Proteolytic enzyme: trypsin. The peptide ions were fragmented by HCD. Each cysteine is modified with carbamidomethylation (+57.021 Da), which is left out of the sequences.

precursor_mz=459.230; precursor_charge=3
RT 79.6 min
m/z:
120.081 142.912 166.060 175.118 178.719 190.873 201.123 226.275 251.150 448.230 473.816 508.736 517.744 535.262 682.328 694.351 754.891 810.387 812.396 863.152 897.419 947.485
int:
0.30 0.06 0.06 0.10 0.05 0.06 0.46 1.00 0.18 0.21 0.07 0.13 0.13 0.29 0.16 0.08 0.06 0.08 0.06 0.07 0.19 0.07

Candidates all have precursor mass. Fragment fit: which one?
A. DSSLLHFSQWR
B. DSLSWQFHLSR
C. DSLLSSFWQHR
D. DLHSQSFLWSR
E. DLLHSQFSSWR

E, DLLHSQFSSWR.

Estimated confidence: 99%
Peaks accounted for:
m/z 120.081: F immonium
m/z 175.118: y1
m/z 201.123: a2
m/z 251.150: int(LH)
m/z 448.230: y3
m/z 508.736: y8-H2O 2+
m/z 517.744: y8 2+
m/z 535.262: y4
m/z 682.328: y5
m/z 694.351: b6
m/z 810.387: y6
m/z 897.419: y7